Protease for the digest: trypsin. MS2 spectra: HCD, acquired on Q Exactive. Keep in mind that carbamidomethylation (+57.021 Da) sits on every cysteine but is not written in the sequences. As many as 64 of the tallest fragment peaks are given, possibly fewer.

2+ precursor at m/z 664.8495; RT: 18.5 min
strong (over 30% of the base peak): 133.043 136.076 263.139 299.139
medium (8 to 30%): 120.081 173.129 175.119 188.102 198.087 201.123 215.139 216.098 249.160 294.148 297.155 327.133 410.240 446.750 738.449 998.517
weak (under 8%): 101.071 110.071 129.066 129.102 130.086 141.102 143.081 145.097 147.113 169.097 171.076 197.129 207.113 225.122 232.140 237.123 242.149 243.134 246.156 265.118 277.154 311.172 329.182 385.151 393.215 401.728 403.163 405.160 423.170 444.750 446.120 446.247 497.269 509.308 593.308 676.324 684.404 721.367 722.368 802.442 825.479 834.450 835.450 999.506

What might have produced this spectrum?
1) YYLSPAQLVM[+15.9949]K [99%]

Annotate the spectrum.
101.071: immonium Q
129.102: y1-18
130.086: y1-17
136.076: immonium Y
147.113: y1
294.148: y2
297.155: PAQ internal
299.139: a2
327.133: b2
393.215: y3
401.728: y7^2
410.240: PAQL internal
509.308: PAQLV internal
738.449: y7-64
802.442: y7
825.479: y8-64
Probably mixed in: NTLYLQMSSLR (2+), giving y1 175.119, b2 216.098, b3 329.182, y5 593.308, y6 721.367, y7 834.450